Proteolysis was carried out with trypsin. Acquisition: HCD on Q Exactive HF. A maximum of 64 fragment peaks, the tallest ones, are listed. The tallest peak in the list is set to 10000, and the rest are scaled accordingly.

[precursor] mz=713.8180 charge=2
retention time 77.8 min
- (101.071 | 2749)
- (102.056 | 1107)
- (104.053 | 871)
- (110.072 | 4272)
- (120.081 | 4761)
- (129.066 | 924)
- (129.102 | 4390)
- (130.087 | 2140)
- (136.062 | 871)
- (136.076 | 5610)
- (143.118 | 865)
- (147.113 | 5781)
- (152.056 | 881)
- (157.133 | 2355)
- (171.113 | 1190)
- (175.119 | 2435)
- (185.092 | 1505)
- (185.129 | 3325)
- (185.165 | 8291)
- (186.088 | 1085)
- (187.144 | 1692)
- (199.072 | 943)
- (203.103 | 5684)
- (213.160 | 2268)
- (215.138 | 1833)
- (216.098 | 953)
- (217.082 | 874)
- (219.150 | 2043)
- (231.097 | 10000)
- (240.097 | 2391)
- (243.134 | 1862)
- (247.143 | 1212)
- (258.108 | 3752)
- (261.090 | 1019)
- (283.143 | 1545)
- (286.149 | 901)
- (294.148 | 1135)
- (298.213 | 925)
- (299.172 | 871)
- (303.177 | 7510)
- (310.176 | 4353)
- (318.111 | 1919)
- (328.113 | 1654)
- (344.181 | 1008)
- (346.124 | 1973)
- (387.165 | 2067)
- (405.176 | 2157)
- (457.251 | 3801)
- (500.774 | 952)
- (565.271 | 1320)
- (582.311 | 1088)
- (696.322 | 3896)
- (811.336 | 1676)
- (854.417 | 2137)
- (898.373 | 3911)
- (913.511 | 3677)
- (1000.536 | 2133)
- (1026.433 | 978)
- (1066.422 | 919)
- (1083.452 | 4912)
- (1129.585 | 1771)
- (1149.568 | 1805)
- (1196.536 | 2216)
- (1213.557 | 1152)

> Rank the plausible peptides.
TELGQSDMFDQR 0.99

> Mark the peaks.
231.097 is b2 | 303.177 is y2 | 203.103 is a2 | 1083.452 is y9 | 120.081 is immonium F | 898.373 is y7 | 101.071 is immonium Q | 175.119 is y1 | 1196.536 is y10 | 811.336 is y6 | 565.271 is y4 | 102.056 is immonium E | 344.181 is b3 | 1026.433 is y8 | 1066.422 is y9-NH3 | 286.149 is y2-NH3 | 104.053 is immonium M | 299.172 is int. LGQ